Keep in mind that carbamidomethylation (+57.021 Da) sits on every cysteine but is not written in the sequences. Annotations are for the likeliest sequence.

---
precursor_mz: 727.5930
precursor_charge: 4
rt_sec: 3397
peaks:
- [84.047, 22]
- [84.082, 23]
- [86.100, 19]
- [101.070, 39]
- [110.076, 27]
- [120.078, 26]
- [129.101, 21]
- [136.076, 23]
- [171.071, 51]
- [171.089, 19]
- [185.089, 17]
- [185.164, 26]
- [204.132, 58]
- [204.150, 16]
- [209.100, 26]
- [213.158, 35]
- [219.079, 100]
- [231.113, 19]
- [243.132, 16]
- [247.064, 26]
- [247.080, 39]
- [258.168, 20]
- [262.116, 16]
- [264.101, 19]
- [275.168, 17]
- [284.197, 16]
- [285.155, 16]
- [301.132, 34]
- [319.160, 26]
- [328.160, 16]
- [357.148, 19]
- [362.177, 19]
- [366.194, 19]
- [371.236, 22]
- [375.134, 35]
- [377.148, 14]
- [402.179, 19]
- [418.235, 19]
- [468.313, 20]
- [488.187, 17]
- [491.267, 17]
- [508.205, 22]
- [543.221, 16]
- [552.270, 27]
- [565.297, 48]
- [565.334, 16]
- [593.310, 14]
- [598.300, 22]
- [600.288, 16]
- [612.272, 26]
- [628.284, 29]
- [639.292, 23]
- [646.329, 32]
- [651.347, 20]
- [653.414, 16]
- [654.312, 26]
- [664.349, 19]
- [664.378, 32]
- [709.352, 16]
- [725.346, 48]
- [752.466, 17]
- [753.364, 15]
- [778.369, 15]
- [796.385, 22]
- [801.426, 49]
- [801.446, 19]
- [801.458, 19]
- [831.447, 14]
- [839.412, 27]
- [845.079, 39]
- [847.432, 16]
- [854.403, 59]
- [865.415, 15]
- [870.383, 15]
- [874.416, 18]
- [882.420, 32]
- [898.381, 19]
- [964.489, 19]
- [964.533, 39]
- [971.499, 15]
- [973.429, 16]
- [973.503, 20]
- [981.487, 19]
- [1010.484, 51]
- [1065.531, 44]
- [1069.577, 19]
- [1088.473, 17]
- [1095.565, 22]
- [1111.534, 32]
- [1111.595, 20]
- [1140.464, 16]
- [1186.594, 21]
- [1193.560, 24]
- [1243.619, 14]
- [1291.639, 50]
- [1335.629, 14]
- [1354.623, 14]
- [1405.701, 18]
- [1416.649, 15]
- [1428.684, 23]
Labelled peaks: y2 (204.132), y3 (319.160), y4 (418.235), y5 (565.297), y6 (664.378), y7 (801.426), y8 (964.489), y9 (1065.531), y11 (1291.639), y11++ (646.329), y12 (1405.701), y21++ (1193.560), y22+++ (845.079), b3 (375.134), y15-NH3++ (865.415), a2 (219.079), int FND (377.148), int TYH (402.179), immonium K-NH3 (84.082), immonium Q (101.070), immonium F (120.078), immonium Y (136.076)
Matches:
1. DMQFNDTTAHIEVNPETYHVFVDGK (confidence 0.99)
PTMs: none
Precursor mass error: +8.5 ppm
Matched intensity: 30%
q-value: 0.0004
Species: Helicobacter pylori
Residues whose order the peaks leave open: D1-Q3, N5-V13, P15-E16, G24-K25
Apparently also in the isolation window: LVAAINAVTSETGVEAYTDQK [z=3] - b2 (213.158), b3 (284.197), y5 (654.312), y6 (725.346), b8 (752.466), y9 (1010.484), y10 (1111.534)

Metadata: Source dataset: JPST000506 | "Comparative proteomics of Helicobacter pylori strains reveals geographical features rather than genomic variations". The protease here was trypsin.